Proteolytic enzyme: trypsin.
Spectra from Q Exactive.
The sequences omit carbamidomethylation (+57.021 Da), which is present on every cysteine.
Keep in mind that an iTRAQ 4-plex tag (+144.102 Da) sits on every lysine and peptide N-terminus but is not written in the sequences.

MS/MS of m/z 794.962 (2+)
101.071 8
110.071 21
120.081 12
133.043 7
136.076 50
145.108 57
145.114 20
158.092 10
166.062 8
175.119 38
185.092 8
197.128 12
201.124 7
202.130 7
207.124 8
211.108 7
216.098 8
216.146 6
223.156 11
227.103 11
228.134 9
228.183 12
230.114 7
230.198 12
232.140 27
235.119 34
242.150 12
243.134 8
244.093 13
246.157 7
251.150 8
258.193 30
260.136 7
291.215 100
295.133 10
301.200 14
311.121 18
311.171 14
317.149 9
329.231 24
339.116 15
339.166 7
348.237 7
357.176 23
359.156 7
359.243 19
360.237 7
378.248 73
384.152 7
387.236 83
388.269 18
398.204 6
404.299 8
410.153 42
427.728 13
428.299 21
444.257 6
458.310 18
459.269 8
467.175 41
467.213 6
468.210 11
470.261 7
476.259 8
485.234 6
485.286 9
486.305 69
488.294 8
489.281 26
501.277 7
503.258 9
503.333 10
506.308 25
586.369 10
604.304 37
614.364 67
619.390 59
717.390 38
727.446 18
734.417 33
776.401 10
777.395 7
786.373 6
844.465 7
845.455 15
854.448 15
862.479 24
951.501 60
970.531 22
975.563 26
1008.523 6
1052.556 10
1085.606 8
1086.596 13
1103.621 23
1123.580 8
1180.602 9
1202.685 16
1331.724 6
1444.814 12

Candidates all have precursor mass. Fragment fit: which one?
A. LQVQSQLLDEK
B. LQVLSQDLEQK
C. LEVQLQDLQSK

(C)
Compare the matched b and y ions: 3 for A, 3 for B and 16 for C.

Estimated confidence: firm
Fragment ions: y1 at 291.22; y2 at 378.25; y3 at 506.31; y4 at 619.39; y5 at 734.42; y6 at 862.48; y7 at 975.56; y8 at 1103.62; y9 at 1202.69; y10 at 1331.72; b1 at 258.19; b2 at 387.24; b3 at 486.31; b4 at 614.36; b5 at 727.45; b7 at 970.53; y2-H2O at 360.24; y3-H2O at 488.29; y3-NH3 at 489.28; y5-NH3 at 717.39; y6-H2O at 844.47; y6-NH3 at 845.46; y8-H2O at 1085.61; y8-NH3 at 1086.60; a1 at 230.20; a2 at 359.24; a3 at 458.31; a4 at 586.37; QS internal at 216.10; VQ internal at 228.13; QL internal at 242.15; QD internal at 244.09; EVQ-H2O internal at 339.17; EVQ internal at 357.18; EVQL internal at 470.26; QLQD internal at 485.23; immonium Q at 101.07; intact tag at 145.11